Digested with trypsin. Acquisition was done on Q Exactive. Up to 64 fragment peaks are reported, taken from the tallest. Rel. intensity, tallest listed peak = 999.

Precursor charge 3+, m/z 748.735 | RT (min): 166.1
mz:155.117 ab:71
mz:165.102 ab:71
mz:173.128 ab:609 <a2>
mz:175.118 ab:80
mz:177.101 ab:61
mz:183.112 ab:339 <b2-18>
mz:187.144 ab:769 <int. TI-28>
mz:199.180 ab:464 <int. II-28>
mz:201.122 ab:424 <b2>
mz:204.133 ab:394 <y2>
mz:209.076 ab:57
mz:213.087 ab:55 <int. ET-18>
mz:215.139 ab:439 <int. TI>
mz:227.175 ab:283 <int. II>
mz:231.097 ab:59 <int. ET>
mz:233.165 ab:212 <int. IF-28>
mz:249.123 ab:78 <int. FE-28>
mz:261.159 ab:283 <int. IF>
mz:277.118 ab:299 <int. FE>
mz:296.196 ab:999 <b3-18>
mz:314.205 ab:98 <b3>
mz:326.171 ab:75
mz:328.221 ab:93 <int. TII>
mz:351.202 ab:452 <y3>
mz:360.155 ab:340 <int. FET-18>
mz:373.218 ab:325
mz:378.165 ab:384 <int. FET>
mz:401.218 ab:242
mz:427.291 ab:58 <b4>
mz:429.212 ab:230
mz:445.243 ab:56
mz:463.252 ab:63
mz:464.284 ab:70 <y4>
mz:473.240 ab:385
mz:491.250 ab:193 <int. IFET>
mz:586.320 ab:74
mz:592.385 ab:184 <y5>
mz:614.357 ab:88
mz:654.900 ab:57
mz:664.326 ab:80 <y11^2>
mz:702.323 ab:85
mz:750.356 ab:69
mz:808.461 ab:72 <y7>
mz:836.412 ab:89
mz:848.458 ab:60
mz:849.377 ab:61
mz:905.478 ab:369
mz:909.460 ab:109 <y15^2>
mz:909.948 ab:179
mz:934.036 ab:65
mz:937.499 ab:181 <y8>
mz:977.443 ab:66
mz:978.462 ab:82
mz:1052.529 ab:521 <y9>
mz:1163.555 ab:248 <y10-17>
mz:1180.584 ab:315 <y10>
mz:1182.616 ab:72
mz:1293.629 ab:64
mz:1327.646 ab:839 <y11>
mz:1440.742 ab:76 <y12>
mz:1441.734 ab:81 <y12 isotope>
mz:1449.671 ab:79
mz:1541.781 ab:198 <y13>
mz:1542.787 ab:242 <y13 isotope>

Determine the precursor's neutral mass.
Neutral mass: 2243.183 Da; formula: (m/z − 1.00728) × 3.

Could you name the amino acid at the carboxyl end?
Lysine, symbol K.

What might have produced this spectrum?
VTIIFETIFQDETDKIFGK
ID confidence: 99%

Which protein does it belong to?
Actin-related protein 2/3 complex subunit 2 (ARC35, P53731), residues 187 to 205.